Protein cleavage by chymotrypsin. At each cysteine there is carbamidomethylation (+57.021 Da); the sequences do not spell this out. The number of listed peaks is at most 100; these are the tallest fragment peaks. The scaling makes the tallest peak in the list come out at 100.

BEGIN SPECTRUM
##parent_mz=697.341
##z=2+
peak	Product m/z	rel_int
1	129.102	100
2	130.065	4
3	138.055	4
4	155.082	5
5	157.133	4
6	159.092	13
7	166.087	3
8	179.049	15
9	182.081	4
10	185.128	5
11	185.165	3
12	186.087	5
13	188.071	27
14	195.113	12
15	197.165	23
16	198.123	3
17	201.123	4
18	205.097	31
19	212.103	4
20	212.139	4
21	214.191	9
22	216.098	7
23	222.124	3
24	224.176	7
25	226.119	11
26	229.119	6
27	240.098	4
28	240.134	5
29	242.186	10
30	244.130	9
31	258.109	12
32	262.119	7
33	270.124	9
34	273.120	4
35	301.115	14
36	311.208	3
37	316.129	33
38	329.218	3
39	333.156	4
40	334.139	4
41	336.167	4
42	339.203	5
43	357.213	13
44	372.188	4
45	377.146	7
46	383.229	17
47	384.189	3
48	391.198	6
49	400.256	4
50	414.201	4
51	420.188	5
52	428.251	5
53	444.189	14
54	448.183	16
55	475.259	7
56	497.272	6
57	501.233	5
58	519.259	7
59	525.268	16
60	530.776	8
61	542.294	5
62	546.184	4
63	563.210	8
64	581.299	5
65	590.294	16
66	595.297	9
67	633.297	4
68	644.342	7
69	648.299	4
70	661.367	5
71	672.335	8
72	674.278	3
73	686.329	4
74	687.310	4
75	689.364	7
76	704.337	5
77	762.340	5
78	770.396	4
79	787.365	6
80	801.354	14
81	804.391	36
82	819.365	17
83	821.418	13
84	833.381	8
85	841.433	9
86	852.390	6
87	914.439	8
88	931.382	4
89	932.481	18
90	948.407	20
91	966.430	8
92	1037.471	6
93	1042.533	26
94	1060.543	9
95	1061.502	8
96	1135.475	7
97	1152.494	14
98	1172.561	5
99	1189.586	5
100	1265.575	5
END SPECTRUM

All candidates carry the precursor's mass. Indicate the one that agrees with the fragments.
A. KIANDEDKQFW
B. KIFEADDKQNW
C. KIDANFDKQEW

C - KIDANFDKQEW. Ion matches (b and y): 11 for A, 7 for B and 20 for C.

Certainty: 99%
Ions assigned:
- 205.097: y1 +W
- 334.139: y2 +E
- 590.294: y4 +KQ
- 852.390: y6 +FD
- 966.430: y7 +N
- 1037.471: y8 +A
- 1152.494: y9 +D
- 1265.575: y10 +I
- 633.297: y10++
- 242.186: b2 +KI
- 357.213: b3 +D
- 428.251: b4 +A
- 542.294: b5 +N
- 689.364: b6 +F
- 804.391: b7 +D
- 932.481: b8 +K
- 1060.543: b9 +Q
- 530.776: b9++
- 1189.586: b10 +E
- 595.297: b10++
- 316.129: y2-H2O
- 444.189: y3-H2O
- 687.310: y5-H2O
- 1135.475: y9-NH3
- 224.176: b2-H2O
- 339.203: b3-H2O
- 525.268: b5-NH3
- 672.335: b6-NH3
- 787.365: b7-NH3
- 1042.533: b9-H2O
- 1172.561: b10-NH3
- 214.191: a2
- 329.218: a3
- 400.256: a4
- 661.367: a6
- 186.087: int. AN
- 201.123: int. ID-CO
- 229.119: int. ID
- 240.098: int. QE-H2O
- 244.130: int. DK
- 258.109: int. QE
- 262.119: int. NF
- 301.115: int. DAN
- 333.156: int. ANF
- 372.188: int. DKQ
- 377.146: int. NFD
- 391.198: int. FDK
- 414.201: int. IDAN
- 448.183: int. DANF
- 501.233: int. DKQE
- 519.259: int. FDKQ
- 159.092: imm(W)